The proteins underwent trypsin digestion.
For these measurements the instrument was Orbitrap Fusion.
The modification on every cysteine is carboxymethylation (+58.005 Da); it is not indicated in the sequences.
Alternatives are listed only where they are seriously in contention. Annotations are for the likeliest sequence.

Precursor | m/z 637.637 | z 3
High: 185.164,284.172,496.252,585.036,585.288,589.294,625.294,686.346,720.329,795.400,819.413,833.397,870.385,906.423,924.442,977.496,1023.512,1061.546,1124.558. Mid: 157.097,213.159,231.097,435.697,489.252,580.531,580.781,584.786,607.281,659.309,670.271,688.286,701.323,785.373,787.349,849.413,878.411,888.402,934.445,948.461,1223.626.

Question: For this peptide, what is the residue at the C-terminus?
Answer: Lysine, K.

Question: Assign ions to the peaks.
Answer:
ion	m/z
y2	284.172
y4	496.252
y5	625.294
y7	795.400
y8	924.442
y9	1023.512
y10	1124.558
y11	1223.626
y17++	906.423
b2	157.097
b8	787.349
b9	888.402
y5-H2O	607.281
b7-H2O	670.271
b9-H2O	870.385

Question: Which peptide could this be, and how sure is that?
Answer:
1. VGGEESEVTVEGLEPDHK 99%

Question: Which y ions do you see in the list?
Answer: y2, y4, y5, y7, y8, y9, y10, y11 and y17.

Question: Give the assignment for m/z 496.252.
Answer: Identity of m/z 496.252: y4 - the last 4 residues (PDHK), charge 1+.

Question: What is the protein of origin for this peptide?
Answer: Tenascin XB (TNXB, K7GRK7), residues 2460 to 2477; the same sequence is also encoded elsewhere (other genes: 5).

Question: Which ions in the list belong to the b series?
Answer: b2, b8 and b9.